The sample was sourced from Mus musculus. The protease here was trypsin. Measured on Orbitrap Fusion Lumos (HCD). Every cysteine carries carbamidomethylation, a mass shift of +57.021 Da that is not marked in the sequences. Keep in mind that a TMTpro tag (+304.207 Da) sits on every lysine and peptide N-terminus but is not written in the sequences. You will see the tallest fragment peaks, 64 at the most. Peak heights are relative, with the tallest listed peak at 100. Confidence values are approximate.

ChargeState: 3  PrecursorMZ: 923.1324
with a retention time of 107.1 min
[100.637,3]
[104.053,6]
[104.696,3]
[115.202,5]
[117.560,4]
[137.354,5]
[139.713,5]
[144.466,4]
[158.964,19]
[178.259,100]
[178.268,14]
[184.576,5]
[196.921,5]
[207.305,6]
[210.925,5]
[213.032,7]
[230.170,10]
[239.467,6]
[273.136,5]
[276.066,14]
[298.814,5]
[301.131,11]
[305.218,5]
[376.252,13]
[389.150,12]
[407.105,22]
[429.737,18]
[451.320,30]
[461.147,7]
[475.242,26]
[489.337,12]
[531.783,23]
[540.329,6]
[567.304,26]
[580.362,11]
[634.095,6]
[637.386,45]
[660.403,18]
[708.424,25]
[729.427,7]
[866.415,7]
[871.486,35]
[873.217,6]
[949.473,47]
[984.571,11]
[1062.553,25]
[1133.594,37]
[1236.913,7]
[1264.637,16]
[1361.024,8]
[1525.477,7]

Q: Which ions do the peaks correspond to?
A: imm(M) at 104.053 | CD internal at 276.066 | whole tag at 305.218 | b1 at 376.252 | CDI internal at 389.150 | MCD internal at 407.105 | y1 at 451.320 | b2 at 489.337 | y7-H2O 2+ at 540.329 | y2 at 580.362 | y3 at 637.386 | b5 at 660.403 | y4 at 708.424 | y5 at 871.486 | b7 at 949.473 | y6 at 984.571 | b8 at 1062.553 | b9 at 1133.594 | b10 at 1264.637

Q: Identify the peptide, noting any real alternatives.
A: ALGGGCELAMMCDIIYAGEK 0.99